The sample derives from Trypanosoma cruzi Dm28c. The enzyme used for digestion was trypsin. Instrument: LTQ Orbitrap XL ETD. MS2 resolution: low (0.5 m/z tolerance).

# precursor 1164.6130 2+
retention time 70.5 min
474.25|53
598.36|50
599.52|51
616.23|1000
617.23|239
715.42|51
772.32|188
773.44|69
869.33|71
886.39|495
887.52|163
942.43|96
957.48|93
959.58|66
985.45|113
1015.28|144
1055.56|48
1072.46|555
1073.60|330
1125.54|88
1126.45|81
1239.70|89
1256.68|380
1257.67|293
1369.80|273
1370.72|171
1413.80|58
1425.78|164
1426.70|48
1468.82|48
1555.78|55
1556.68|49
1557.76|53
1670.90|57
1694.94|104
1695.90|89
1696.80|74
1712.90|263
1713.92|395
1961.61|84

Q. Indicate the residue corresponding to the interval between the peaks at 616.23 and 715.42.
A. A gap of 99.19 fits valine (V), residue mass 99.07.

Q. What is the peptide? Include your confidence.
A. DALPYVNSVLIASVNGVPADSAR, probability 99%

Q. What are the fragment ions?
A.
616.23	y(6)
715.42	y(7)
772.32	y(8)
886.39	y(9)
985.45	y(10)
1072.46	y(11)
1369.80	y(14)
1468.82	y(15)
1555.78	y(16)
1015.28	y(20)^2
959.58	b(9)
1712.90	b(17)
598.36	y(6)-H2O
869.33	y(9)-NH3
1125.54	y(12)-H2O
957.48	y(19)-H2O^2
942.43	b(9)-NH3
1239.70	b(12)-NH3
1425.78	b(14)-NH3
1694.94	b(17)-H2O
1256.68	y(13) or b(12)
617.23	y(6) M+1
887.52	y(9) M+1
1073.60	y(11) M+1
1370.72	y(14) M+1
1426.70	b(14)-NH3 M+1

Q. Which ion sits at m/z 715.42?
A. Assignment for m/z 715.42: y(7), i.e. the last 7 residues (VPADSAR), charge 1+.

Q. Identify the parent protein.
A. Uncharacterized protein (TCDM_08375, V5ASD7), residues 80 to 102.